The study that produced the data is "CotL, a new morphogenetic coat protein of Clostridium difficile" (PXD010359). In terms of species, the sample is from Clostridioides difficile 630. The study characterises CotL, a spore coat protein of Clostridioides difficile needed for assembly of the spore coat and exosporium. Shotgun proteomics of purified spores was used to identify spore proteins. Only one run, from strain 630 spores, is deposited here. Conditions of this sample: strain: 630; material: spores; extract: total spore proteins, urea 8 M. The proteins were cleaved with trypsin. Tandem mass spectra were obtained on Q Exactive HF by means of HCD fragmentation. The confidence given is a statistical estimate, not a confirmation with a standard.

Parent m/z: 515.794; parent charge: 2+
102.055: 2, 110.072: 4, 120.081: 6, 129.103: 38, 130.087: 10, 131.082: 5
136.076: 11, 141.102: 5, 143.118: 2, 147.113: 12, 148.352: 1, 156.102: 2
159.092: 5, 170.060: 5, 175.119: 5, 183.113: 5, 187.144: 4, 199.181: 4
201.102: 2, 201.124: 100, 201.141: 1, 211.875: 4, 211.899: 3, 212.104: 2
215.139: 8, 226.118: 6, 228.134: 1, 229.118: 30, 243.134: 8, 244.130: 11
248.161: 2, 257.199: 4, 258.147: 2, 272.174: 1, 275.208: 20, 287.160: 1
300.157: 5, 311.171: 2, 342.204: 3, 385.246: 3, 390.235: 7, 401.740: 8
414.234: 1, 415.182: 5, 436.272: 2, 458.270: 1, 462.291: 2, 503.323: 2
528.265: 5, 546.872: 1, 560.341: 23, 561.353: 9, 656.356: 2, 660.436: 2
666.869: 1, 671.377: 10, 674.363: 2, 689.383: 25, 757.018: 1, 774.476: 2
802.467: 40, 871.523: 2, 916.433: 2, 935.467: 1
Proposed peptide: DILEGIDKK
Assignment confidence: firm
Modified residues: none; Chemical formula: C45H79N11O16; Calculated monoisotopic mass: 1029.5706 Da; Explained intensity: 75%; Backbone bonds with an ion: 7 of 8; From protein: UDP-N-acetylmuramoyl-L-alanyl-D-glutamate--2,6-diaminopimelate ligase (murE, Q182Z8); Taxon: Clostridioides difficile; Measured neutral mass: 1029.573 Da; Stretches of unproven order: D1-I2
Fragment ions: {"147.113": "y(1)", "275.208": "y(2)", "390.235": "y(3)", "503.323": "y(4)", "560.341": "y(5)", "689.383": "y(6)", "802.467": "y(7)", "401.740": "y(7)^2+", "229.118": "b(2)", "342.204": "b(3)", "528.265": "b(5)", "129.103": "y(1)-H2O", "130.087": "y(1)-NH3", "257.199": "y(2)-H2O", "671.377": "y(6)-H2O", "201.124": "a(2)", "215.139": "int. LE-CO", "243.134": "int. LE", "244.130": "int. DK", "300.157": "int. LEG", "414.234": "int. GIDK", "415.182": "int. EGID", "102.055": "immonium E"}